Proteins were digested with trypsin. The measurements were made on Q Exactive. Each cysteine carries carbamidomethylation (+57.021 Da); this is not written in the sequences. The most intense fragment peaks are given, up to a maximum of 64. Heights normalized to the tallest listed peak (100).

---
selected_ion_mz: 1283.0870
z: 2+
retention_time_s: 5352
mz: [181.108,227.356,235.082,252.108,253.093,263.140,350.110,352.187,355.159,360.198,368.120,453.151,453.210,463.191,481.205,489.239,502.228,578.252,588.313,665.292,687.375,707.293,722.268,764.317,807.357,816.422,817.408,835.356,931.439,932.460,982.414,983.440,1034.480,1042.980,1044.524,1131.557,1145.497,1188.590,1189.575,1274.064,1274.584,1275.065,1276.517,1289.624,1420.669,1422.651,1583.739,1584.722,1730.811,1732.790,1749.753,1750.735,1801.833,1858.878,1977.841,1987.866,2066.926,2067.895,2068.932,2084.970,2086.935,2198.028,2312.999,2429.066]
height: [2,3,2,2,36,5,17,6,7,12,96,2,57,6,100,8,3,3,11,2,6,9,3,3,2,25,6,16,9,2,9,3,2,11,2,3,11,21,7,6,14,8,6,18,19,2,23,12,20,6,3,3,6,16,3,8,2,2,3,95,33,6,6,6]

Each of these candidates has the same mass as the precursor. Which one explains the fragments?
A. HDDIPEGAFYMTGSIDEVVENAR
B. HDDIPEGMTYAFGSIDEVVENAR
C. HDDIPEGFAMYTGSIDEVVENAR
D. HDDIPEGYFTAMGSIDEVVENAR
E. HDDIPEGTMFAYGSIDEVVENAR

Answer: A, HDDIPEGAFYMTGSIDEVVENAR. Count of matched b and y ions: 30 for A, 22 for B, 26 for C, 22 for D and 22 for E.

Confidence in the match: confident
Peak identities:
360.198,y3
489.239,y4
588.313,y5
687.375,y6
816.422,y7
931.439,y8
1044.524,y9
1131.557,y10
1188.590,y11
1289.624,y12
1420.669,y13
1583.739,y14
1730.811,y15
1801.833,y16
1858.878,y17
2084.970,y19
1042.980,y19^2
2198.028,y20
253.093,b2
368.120,b3
481.205,b4
578.252,b5
707.293,b6
764.317,b7
835.356,b8
982.414,b9
1145.497,b10
1276.517,b11
1749.753,b16
1977.841,b18
2066.926,y19-H2O
2067.895,y19-NH3
1034.480,y19-NH3^2
235.082,b2-H2O
350.110,b3-H2O
463.191,b4-H2O
453.210,a4
807.357,a8
1274.064,parent-H2O^2
1274.584,parent-NH3^2
355.159,int(PEGA)
502.228,int(PEGAF)
665.292,int(PEGAFY)